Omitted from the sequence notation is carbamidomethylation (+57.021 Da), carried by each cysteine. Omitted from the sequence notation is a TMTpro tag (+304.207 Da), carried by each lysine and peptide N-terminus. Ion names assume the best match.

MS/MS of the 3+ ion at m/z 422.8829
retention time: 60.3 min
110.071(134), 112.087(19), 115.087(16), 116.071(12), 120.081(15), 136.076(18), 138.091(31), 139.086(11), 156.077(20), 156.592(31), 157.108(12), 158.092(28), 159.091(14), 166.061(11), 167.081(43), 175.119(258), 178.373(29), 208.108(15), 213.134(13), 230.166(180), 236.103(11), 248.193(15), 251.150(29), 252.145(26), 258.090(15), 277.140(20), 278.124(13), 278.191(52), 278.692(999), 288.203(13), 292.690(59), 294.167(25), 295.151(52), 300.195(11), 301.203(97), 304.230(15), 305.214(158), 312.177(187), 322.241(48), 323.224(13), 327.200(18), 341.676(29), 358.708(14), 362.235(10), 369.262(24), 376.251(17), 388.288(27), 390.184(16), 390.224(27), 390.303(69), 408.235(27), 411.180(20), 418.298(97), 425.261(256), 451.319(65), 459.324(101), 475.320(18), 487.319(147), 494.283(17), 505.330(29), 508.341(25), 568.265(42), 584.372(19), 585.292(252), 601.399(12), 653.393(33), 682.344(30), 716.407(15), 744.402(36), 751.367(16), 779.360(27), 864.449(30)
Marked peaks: 110.07 = Imm-H; 112.09 = Imm-R-17; 156.59 = y2(2+); 157.11 = y1-18; 158.09 = y1-17; 175.12 = y1; 213.13 = y3(2+); 251.15 = int. LH; 258.09 = int. PC; 294.17 = y2-18; 295.15 = y2-17; 305.21 = tag ion; 312.18 = y2; 341.68 = y5(2+); 390.22 = p-98(3+); 390.30 = a1; 408.24 = y3-17; 411.18 = int. CLH; 418.30 = b1; 425.26 = y3; 487.32 = b2-98; 568.27 = y4-17; 584.37 = b3-98; 585.29 = b2; 682.34 = b3; 744.40 = b4-98; 751.37 = y6-98
Leading candidate: LS[Phospho]PCLHR
Assignment confidence: 99%
Other contenders: none found
PTMs: phosphorylation on S2
Chemical formula: C45[13C]7H89N14[15N]2O16PS
Mass error: -0.6 ppm
Cleavages seen: 6 of 6
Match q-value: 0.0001
Taxon: Mus musculus
Observed mass: 1265.627 Da

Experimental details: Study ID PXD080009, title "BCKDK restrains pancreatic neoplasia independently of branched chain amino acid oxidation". This one is from Mus musculus. Recorded for this sample: material: pancreas tissue; extract: phosphopeptide enrichment (Fe-NTA). Protease used: trypsin. The mass spectrometer used was Orbitrap Fusion Lumos, with HCD as the fragmentation method.